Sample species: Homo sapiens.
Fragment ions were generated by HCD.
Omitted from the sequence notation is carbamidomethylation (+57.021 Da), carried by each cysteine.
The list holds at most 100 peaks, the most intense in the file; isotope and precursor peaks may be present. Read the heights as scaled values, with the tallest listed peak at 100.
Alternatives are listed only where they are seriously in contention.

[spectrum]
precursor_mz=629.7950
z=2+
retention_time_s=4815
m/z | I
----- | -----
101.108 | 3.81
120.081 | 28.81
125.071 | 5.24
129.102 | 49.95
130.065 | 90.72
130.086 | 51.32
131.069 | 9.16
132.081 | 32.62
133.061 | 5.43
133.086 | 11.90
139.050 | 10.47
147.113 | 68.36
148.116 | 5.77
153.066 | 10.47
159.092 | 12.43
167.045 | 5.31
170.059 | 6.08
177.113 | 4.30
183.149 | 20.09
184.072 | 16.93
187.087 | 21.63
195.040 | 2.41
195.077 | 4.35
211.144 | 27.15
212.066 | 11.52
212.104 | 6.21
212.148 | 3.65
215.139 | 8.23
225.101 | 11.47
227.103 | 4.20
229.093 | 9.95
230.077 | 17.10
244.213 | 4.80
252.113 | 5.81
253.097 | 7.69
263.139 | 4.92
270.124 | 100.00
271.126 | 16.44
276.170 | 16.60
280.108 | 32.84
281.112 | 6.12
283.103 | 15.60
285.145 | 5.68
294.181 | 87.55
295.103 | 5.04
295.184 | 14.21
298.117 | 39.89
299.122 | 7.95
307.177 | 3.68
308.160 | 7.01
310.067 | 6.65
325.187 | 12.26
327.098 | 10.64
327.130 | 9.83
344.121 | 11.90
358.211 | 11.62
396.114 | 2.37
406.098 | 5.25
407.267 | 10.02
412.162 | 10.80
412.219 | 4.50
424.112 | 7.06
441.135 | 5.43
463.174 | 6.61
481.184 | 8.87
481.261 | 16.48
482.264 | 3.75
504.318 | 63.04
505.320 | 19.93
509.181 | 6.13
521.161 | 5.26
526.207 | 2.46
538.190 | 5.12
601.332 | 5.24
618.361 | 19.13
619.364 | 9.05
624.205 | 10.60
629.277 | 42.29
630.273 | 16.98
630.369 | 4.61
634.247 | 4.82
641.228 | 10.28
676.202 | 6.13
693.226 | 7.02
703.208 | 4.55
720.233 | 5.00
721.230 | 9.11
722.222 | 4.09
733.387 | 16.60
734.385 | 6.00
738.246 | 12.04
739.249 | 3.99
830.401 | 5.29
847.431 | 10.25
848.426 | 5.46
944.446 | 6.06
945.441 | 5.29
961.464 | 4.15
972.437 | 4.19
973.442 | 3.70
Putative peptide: [Gln->pyro-Glu]-QWNNDNPLFK
Conf.: 99%
Calculated mass: 1257.5778 Da
Precursor error: -1.9 ppm
Matched intensity: 62%
Cleavages seen: 8 of 9
From protein: Integrin beta-2 (ITGB2, P05107)
Protein's organism: Homo sapiens
Order taken from the database: Q1-W2
Fragment ions: 147.11: y1+; 294.18: y2+; 407.27: y3+; 504.32: y4+; 618.36: y5+; 733.39: y6+; 847.43: y7+; 298.12: b2+; 412.16: b3+; 526.21: b4+; 641.23: b5+; 129.10: y1-H2O+; 130.09: y1-NH3+; 276.17: y2-H2O+; 601.33: y5-NH3+; 830.40: y7-NH3+; 944.45: y8-NH3+; 280.11: b2-H2O+; 509.18: b4-NH3+; 624.21: b5-NH3+; 738.25: b6-NH3+; 270.12: a2+; 183.15: int PL-CO; 211.14: int PL; 212.10: int NP; 229.09: int NN; 230.08: int ND; 325.19: int NPL; 327.13: int DNP; 344.12: int NND; 358.21: int PLF; 101.11: K immonium; 120.08: F immonium; 159.09: W immonium; 148.12: y1+ isotope; 212.15: int PL isotope; 271.13: a2+ isotope; 281.11: b2-H2O+ isotope; 295.18: y2+ isotope; 299.12: b2+ isotope; 505.32: y4+ isotope; 619.36: y5+ isotope; 734.39: y6+ isotope; 739.25: b6-NH3+ isotope; 945.44: y8-NH3+ isotope